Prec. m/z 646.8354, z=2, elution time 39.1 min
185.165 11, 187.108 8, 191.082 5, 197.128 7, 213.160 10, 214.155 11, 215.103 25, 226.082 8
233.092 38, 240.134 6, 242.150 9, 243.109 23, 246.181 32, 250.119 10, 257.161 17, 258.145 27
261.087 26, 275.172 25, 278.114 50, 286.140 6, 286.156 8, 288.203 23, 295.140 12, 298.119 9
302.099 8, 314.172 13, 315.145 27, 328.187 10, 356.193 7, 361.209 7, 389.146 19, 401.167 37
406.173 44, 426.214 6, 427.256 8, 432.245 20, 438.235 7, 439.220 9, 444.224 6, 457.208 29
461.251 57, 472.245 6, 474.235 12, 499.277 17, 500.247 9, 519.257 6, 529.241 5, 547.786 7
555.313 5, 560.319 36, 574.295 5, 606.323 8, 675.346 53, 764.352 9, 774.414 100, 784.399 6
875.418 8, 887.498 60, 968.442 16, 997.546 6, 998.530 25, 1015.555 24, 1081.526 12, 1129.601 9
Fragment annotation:
m/z 275.172: y2
m/z 461.251: y3
m/z 560.319: y4
m/z 675.346: y5
m/z 774.414: y6
m/z 887.498: y7
m/z 1015.555: y8
m/z 1129.601: y9
m/z 278.114: b2
m/z 406.173: b3
m/z 519.257: b4
m/z 257.161: y2-H2O
m/z 258.145: y2-NH3
m/z 444.224: y3-NH3
m/z 997.546: y8-H2O
m/z 998.530: y8-NH3
m/z 499.277: y8-H2O^2
m/z 261.087: b2-NH3
m/z 389.146: b3-NH3
m/z 250.119: a2
m/z 185.165: int. IV-CO
m/z 187.108: int. VD-CO
m/z 213.160: int. IV
m/z 214.155: int. QI-CO
m/z 215.103: int. VD
m/z 242.150: int. QI
m/z 243.109: int. NQ
m/z 286.156: int. VW
m/z 314.172: int. VDV
m/z 315.145: int. WQ
m/z 328.187: int. IVD
m/z 356.193: int. NQI
m/z 427.256: int. IVDV
m/z 500.247: int. VDVW
m/z 529.241: int. DVWQ
Candidates:
* YNQIVDVWQK (secure, 99%)
Molecular formula: C60H89N15O17
Theoretical neutral mass: 1291.6561 Da
Error: +0.1 ppm
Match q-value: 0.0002
From protein: DNA-directed RNA polymerase subunit beta' (rpoC, Q8KG14)
Position in protein: 737-746
Observed mass: 1291.656 Da

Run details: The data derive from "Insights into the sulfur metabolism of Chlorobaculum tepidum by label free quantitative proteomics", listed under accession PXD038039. organism=Chlorobaculum tepidum TLS. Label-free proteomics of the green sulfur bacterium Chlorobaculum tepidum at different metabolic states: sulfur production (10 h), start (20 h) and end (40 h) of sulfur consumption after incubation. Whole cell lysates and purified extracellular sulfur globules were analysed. Conditions of this sample: material: extracellular sulfur globules; time: 40 hours post incubation. Protein digestion was performed with trypsin. Note that fragmentation was by HCD.